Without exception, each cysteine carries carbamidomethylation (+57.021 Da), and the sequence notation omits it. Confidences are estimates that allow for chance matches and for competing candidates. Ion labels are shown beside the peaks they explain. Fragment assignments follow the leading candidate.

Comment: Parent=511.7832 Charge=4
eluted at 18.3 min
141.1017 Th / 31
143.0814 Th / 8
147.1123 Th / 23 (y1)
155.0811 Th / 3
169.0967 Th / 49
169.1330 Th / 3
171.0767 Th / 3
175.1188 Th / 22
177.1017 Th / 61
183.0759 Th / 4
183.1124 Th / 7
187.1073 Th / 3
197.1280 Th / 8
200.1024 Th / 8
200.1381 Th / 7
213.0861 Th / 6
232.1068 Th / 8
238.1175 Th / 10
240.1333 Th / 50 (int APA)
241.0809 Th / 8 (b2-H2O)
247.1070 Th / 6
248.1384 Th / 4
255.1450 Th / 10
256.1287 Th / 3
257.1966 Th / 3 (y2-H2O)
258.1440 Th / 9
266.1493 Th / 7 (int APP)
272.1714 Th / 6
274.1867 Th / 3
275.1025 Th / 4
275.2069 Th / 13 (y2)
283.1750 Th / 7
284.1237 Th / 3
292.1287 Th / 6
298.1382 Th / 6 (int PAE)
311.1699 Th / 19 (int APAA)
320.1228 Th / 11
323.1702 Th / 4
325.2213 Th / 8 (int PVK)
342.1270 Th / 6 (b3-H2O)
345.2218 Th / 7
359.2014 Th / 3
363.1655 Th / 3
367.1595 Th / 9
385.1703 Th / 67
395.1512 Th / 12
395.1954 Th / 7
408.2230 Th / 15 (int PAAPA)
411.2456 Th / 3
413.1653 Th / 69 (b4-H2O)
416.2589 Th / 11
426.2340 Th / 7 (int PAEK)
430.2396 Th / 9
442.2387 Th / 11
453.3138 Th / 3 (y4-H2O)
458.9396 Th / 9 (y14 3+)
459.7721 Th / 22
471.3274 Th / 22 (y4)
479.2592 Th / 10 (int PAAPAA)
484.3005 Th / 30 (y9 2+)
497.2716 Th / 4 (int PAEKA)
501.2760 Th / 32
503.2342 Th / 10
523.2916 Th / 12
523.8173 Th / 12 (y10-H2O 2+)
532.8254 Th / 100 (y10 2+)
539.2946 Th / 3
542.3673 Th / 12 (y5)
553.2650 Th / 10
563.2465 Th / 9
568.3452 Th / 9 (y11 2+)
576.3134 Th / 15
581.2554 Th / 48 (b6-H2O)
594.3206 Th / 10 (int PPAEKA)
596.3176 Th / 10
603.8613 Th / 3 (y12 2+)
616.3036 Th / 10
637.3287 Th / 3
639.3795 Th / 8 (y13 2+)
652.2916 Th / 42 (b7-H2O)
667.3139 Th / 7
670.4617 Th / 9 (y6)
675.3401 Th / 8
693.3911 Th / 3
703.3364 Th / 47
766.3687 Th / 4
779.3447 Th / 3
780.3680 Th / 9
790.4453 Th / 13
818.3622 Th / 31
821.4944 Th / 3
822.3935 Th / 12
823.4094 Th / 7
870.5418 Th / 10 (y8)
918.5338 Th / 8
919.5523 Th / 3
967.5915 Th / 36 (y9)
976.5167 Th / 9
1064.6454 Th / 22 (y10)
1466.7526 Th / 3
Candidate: (+42.01)-SETAPAAPAAAPPAEKAPVKK [0.99]
Modified residues: acetylation on the N-terminus; Elemental formula: C91H150N24O29; Monoisotopic mass: 2043.1001 Da; Share of listed intensity explained: 45%; Taxon: Homo sapiens; Residues whose order the peaks leave open: S1-A7, A14-E15, P18-V19

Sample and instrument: The specimen is from Homo sapiens. enzyme=trypsin. Fragmentation was done with HCD.